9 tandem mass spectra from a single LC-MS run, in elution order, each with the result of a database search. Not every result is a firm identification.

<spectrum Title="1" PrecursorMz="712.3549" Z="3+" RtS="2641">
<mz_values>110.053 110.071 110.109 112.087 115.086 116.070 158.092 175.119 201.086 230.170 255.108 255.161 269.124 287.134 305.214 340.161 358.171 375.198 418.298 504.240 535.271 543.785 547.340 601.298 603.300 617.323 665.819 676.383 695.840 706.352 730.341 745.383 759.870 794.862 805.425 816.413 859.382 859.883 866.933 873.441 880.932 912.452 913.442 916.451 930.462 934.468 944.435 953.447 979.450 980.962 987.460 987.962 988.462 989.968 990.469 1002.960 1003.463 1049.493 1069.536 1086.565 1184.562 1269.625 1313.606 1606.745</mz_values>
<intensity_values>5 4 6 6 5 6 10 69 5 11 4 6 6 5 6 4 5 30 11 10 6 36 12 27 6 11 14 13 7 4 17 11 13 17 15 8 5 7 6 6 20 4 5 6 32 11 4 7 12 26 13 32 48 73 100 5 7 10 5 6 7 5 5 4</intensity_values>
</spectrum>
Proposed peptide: [TMTpro]-LEEEEDRGQQLQ[Deamidated]AER
Certainty: almost certain, 99%
Modified residues: a TMTpro tag on the N-terminus and deamidation on Q12; Explained intensity: 56%; Observed mass: 2134.043 Da
Ions assigned:
175.119  y(1)+
375.198  y(3)+
504.240  y(4)+
617.323  y(5)+
745.383  y(6)+
873.441  y(7)+
930.462  y(8)+
1086.565  y(9)+
543.785  y(9)++
601.298  y(10)++
665.819  y(11)++
730.341  y(12)++
794.862  y(13)++
859.382  y(14)++
418.298  b(1)+
547.340  b(2)+
676.383  b(3)+
805.425  b(4)+
934.468  b(5)+
1049.493  b(6)+
603.300  b(7)++
695.840  b(9)++
759.870  b(10)++
816.413  b(11)++
880.932  b(12)++
916.451  b(13)++
158.092  y(1)-NH3+
287.134  y(2)-NH3+
358.171  y(3)-NH3+
912.452  y(8)-H2O+
913.442  y(8)-NH3+
1069.536  y(9)-NH3+
535.271  y(9)-NH3++
1184.562  y(10)-NH3+
1313.606  y(11)-NH3+
706.352  precursor-H2O+++
201.086  int. Q[Deamidated]A
112.087  imm. R-NH3
305.214  intact tag
859.883  y(14)++ iso1

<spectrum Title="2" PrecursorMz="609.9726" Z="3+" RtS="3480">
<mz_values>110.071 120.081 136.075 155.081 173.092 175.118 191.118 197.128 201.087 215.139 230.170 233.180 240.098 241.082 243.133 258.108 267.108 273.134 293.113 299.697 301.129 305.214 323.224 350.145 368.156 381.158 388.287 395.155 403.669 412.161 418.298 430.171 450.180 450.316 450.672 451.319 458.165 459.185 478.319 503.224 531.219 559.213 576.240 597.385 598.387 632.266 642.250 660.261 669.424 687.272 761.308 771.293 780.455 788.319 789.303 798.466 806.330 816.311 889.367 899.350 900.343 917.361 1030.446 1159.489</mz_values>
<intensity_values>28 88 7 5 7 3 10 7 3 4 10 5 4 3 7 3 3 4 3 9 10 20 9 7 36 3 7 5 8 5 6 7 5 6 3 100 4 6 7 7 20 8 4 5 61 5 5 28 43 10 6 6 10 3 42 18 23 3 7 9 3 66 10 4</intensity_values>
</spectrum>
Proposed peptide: TEHYEEQIEAFK[TMTpro]
Certainty: almost certain, 99%
Modified residues: a TMTpro tag on K12; Explained intensity: 84%; Observed mass: 1826.896 Da
Ions assigned:
451.319  y(1)+
598.387  y(2)+
299.697  y(2)++
669.424  y(3)+
798.466  y(4)+
368.156  b(3)+
531.219  b(4)+
660.261  b(5)+
789.303  b(6)+
395.155  b(6)++
917.361  b(7)+
459.185  b(7)++
1030.446  b(8)+
1159.489  b(9)+
780.455  y(4)-H2O+
350.145  b(3)-H2O+
642.250  b(5)-H2O+
771.293  b(6)-H2O+
899.350  b(7)-H2O+
900.343  b(7)-NH3+
450.180  b(7)-H2O++
450.672  b(7)-NH3++
503.224  a(4)+
632.266  a(5)+
761.308  a(6)+
889.367  a(7)+
173.092  int. EA-CO
201.087  int. EA
215.139  int. IE-CO
240.098  int. EQ-H2O
243.133  int. IE
258.108  int. EQ
267.108  int. EH
273.134  int. HY-CO
293.113  int. YE
301.129  int. HY
412.161  int. EHY-H2O
430.171  int. EHY
559.213  int. EHYE
110.071  imm. H
120.081  imm. F
136.075  imm. Y
305.214  intact tag

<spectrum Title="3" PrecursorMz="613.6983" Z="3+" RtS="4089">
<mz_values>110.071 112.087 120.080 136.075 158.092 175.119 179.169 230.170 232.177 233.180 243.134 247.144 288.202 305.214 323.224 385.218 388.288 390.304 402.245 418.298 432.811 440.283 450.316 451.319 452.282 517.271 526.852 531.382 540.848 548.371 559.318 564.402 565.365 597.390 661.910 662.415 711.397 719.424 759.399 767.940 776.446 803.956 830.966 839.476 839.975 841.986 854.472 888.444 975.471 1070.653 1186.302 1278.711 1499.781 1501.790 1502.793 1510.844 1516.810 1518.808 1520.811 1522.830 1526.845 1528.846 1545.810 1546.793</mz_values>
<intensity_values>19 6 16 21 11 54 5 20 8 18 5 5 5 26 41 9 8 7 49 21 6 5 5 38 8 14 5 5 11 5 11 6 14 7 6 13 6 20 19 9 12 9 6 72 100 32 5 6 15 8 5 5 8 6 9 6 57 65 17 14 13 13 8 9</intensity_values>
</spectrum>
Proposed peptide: [TMTpro]-LK[TMTpro]SE[Methyl]LEDNIR
Certainty: about even, 50%
Observed mass: 1838.073 Da
Ions assigned:
175.119  y(1)+
288.202  y(2)+
402.245  y(3)+
517.271  y(4)+
759.399  y(6)+
711.397  y(9)++
418.298  b(1)+
540.848  b(4)++
597.390  b(5)++
661.910  b(6)++
719.424  b(7)++
776.446  b(8)++
158.092  y(1)-NH3+
385.218  y(3)-NH3+
767.940  b(8)-NH3++
390.304  a(1)+
112.087  imm. R-NH3
305.214  intact tag

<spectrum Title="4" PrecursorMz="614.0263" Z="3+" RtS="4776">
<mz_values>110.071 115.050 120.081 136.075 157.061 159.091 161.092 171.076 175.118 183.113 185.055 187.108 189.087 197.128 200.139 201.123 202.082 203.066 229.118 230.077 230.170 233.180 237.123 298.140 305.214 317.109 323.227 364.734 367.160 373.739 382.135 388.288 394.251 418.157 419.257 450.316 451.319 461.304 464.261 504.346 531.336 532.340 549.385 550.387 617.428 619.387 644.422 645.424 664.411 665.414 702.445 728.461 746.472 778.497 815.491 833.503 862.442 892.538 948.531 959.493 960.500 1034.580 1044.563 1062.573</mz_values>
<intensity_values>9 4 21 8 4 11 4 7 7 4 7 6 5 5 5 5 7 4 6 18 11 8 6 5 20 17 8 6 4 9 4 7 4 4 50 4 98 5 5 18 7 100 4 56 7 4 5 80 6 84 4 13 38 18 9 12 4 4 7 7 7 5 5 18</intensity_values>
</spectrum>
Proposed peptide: [TMTpro]-NILTSN[Deamidated]NIDVK[TMTpro]
Certainty: highly likely, 95%
Modified residues: a TMTpro tag on the N-terminus, deamidation on N6 and a TMTpro tag on K11; Explained intensity: 77%; Observed mass: 1839.057 Da
Ions assigned:
451.319  y(1)+
550.387  y(2)+
665.414  y(3)+
778.497  y(4)+
892.538  y(5)+
419.257  b(1)+
532.340  b(2)+
645.424  b(3)+
746.472  b(4)+
833.503  b(5)+
948.531  b(6)+
1062.573  b(7)+
728.461  b(4)-H2O+
815.491  b(5)-H2O+
1044.563  b(7)-H2O+
504.346  a(2)+
617.428  a(3)+
1034.580  a(7)+
161.092  int. TS-CO
171.076  int. TS-H2O
185.055  int. SN[Deamidated]-H2O
189.087  int. TS
201.123  int. ID-CO
202.082  int. N[Deamidated]N-CO
203.066  int. SN[Deamidated]
229.118  int. ID
230.077  int. N[Deamidated]N
317.109  int. SN[Deamidated]N
418.157  int. TSN[Deamidated]N
305.214  intact tag

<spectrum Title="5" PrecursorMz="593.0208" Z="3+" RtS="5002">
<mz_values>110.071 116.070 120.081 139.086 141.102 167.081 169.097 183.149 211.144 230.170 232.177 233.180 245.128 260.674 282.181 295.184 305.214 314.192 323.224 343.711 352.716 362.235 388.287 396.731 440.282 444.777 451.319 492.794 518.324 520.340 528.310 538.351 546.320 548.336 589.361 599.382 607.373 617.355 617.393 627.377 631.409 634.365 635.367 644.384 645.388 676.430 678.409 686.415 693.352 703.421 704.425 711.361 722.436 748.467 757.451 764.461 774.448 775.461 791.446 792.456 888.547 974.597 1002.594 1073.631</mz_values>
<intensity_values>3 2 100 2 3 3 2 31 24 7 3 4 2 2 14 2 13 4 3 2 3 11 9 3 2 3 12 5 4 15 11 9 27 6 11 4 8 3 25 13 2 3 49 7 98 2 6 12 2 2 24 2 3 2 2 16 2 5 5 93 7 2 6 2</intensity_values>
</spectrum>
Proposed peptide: [TMTpro]-GPSVFPLAPSS[Dehydrated]K[TMTpro]
Certainty: about even, 60%
Other contenders: [TMTpro]-GPSVFPLAPS[Dehydrated]SK[TMTpro], less likely, 30%
Observed mass: 1776.041 Da
Ions assigned for the leading candidate:
451.319  y(1)+
520.340  y(2)+
260.674  y(2)++
607.373  y(3)+
704.425  y(4)+
352.716  y(4)++
775.461  y(5)+
888.547  y(6)+
444.777  y(6)++
362.235  b(1)+
546.320  b(3)+
645.388  b(4)+
792.456  b(5)+
1002.594  b(7)+
1073.631  b(8)+
589.361  y(3)-H2O+
295.184  y(3)-H2O++
686.415  y(4)-H2O+
343.711  y(4)-H2O++
757.451  y(5)-H2O+
528.310  b(3)-H2O+
627.377  b(4)-H2O+
774.448  b(5)-H2O+
518.324  a(3)+
617.393  a(4)+
764.461  a(5)+
974.597  a(7)+
141.102  int. AP-CO
169.097  int. AP
183.149  int. PL-CO
211.144  int. PL
245.128  int. FP
282.181  int. PLA
120.081  imm. F
305.214  intact tag

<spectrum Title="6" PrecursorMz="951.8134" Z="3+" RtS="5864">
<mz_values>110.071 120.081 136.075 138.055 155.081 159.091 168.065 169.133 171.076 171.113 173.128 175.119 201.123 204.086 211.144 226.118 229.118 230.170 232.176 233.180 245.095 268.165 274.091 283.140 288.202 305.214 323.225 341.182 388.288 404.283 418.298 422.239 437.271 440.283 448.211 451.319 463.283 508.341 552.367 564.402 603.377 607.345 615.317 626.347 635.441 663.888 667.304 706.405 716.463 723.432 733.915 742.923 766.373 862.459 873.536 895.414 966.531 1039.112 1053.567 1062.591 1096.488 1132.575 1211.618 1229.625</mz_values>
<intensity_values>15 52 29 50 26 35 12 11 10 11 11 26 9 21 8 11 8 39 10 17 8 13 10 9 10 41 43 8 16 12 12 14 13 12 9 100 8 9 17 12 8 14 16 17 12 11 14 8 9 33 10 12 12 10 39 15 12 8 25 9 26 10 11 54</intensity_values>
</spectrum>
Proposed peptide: [TMTpro]-SC[Carbamidomethyl]DVESNPGIFLPPGTQAEFNLR picked at isotope +1
Certainty: highly likely, 90%
Modified residues: a TMTpro tag on the N-terminus and carbamidomethylation on C2; Explained intensity: 25%; Observed mass: 2852.418 Da (M+1 peak)
Ions assigned:
175.119  y(1)+
288.202  y(2)+
1132.575  y(10)+
1229.625  y(11)+
615.317  y(11)++
667.304  b(3)+
766.373  b(4)+
895.414  b(5)+
1096.488  b(7)+
1211.618  y(11)-H2O+
268.165  int. PGI
120.081  imm. F
305.214  intact tag

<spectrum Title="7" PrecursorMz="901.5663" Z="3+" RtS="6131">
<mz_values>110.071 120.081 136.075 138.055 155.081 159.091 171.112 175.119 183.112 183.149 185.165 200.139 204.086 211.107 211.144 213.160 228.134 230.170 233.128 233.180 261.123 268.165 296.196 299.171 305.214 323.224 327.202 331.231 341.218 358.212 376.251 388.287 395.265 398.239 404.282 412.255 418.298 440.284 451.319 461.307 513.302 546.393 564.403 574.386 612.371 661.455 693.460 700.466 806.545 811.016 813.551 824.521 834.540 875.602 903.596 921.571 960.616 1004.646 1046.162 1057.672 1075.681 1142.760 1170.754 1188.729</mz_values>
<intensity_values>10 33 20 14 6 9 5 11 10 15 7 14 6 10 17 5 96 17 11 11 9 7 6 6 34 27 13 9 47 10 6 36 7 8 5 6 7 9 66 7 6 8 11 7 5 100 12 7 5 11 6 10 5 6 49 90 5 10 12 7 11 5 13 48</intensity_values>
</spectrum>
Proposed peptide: LNLVATPLFLK[TMTpro]PGIPYPIK[TMTpro]
Certainty: almost certain, 99%
Modified residues: a TMTpro tag on K11 and a TMTpro tag on K19; Explained intensity: 75%; Observed mass: 2701.677 Da
Ions assigned:
451.319  y(1)+
564.403  y(2)+
661.455  y(3)+
331.231  y(3)++
824.521  y(4)+
921.571  y(5)+
1188.729  y(8)+
811.016  y(9)++
1046.162  y(13)++
228.134  b(2)+
341.218  b(3)+
440.284  b(4)+
612.371  b(6)+
546.393  y(2)-H2O+
211.107  b(2)-NH3+
200.139  a(2)+
155.081  int. PG
171.112  int. VA
183.149  int. PL-CO
185.165  int. LV-CO
211.144  int. PL
213.160  int. LV
233.128  int. PY-CO
261.123  int. PY
268.165  int. PGI
327.202  int. NLV
358.212  int. PLF
398.239  int. NLVA
693.460  int. FLK[TMTpro]
700.466  int. LK[TMTpro]PG
806.545  int. LFLK[TMTpro]
903.596  int. PLFLK[TMTpro]
120.081  imm. F
136.075  imm. Y
305.214  intact tag

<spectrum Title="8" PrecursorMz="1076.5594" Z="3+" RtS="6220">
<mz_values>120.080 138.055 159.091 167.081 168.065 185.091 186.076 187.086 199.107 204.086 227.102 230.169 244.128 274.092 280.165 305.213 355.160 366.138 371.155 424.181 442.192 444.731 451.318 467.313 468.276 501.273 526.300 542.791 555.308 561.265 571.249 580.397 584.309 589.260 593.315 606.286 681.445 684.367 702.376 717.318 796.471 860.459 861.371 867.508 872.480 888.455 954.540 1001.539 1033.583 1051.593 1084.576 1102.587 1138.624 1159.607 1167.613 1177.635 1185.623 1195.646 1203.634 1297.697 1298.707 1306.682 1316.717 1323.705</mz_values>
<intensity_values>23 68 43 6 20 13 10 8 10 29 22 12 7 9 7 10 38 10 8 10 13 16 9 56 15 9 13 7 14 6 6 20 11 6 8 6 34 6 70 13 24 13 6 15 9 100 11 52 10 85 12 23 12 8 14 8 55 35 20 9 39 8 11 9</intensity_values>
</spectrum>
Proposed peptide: none found
Observed mass: 3226.656 Da

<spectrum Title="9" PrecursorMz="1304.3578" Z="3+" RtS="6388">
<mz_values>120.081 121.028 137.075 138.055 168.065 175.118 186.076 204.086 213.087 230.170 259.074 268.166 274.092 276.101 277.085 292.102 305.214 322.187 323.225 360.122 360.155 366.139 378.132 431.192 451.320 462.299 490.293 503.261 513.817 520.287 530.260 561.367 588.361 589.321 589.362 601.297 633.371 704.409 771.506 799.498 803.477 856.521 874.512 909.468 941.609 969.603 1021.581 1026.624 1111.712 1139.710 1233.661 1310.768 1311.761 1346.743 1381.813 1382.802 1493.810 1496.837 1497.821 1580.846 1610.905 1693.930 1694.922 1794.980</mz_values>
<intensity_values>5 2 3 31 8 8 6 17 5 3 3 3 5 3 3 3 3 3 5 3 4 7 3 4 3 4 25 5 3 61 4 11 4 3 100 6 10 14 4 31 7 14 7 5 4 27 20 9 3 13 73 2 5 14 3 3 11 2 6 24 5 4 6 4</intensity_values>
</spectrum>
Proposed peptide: [TMTpro]-GGAVPIGIGIGN[Deamidated]ADITEM[Oxidation]QTISFIPDFAVAIPTFR picked at isotope +1
Certainty: highly likely, 90%
Modified residues: a TMTpro tag on the N-terminus, deamidation on N12 and oxidation on M18; Explained intensity: 83%; Observed mass: 3910.052 Da (M+1 peak)
Ions assigned:
175.118  y(1)+
322.187  y(2)+
520.287  y(4)+
633.371  y(5)+
704.409  y(6)+
803.477  y(7)+
874.512  y(8)+
1021.581  y(9)+
1233.661  y(11)+
1346.743  y(12)+
1493.810  y(13)+
1580.846  y(14)+
1693.930  y(15)+
1794.980  y(16)+
490.293  b(3)+
589.362  b(4)+
799.498  b(6)+
856.521  b(7)+
969.603  b(8)+
1026.624  b(9)+
1139.710  b(10)+
1311.761  b(12)+
1382.802  b(13)+
1497.821  b(14)+
1610.905  b(15)+
503.261  y(4)-NH3+
1694.922  b(16)-NH3+
462.299  a(3)+
561.367  a(4)+
771.506  a(6)+
941.609  a(8)+
1111.712  a(10)+
213.087  int. PD
259.074  int. EM[Oxidation]-H2O
268.166  int. AVP
276.101  int. M[Oxidation]Q
277.085  int. EM[Oxidation]
360.122  int. TEM[Oxidation]-H2O
360.155  int. PDF
378.132  int. TEM[Oxidation]
431.192  int. PDFA
530.260  int. PDFAV
601.297  int. PDFAVA
120.081  imm. F
305.214  intact tag

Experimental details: Species: Homo sapiens. Proteins were subjected to digestion with trypsin. These are HCD spectra acquired on Orbitrap Exploris 480.